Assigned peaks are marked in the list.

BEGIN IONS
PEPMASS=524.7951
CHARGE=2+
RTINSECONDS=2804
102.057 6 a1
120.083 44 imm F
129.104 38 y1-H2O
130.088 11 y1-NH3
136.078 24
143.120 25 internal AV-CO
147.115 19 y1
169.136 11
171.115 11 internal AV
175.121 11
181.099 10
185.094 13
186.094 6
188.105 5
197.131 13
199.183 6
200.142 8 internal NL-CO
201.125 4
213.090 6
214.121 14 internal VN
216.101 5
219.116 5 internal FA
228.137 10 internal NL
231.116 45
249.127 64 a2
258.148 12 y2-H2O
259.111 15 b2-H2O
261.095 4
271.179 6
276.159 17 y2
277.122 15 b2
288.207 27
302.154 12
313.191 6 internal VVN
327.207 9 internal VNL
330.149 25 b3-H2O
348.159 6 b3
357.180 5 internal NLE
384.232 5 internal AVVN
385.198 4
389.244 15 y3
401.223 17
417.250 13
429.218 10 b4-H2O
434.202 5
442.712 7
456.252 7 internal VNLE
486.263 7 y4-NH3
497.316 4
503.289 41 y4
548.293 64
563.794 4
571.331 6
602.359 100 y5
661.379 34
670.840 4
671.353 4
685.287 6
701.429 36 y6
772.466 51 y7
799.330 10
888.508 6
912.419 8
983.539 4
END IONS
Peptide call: EFAVVNLEK
Probability correct: 0.99
Modifications: none; Elemental formula: C48H77N11O15; Calculated monoisotopic mass: 1047.5601 Da; Bond coverage: 7 of 8; Protein: Large ribosomal subunit protein uL15 (rplO, A0AB35G061); Protein positions: 71-79; Protein's organism: Leuconostoc gelidum; Neutral mass: 1047.576 Da; Residues whose order the peaks leave open: E1-F2
Likely co-fragmented peptide: DPNDDKNIIMEIR, 3+, precursor 524.93. Ions: y1 175.121, b2 213.090, y2 288.207, y3 417.250, y4 548.293, y5 661.379, b6 685.287, b7 799.330, y7 888.508, b8 912.419

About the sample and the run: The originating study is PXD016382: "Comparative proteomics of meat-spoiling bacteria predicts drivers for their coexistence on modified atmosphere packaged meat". Recorded for this sample: material: bacterial cells; medium: meat simulation medium; time: exponential growth phase. Enzyme used for proteolysis: trypsin. MS instrument: Q Exactive HF-X | fragmentation: HCD.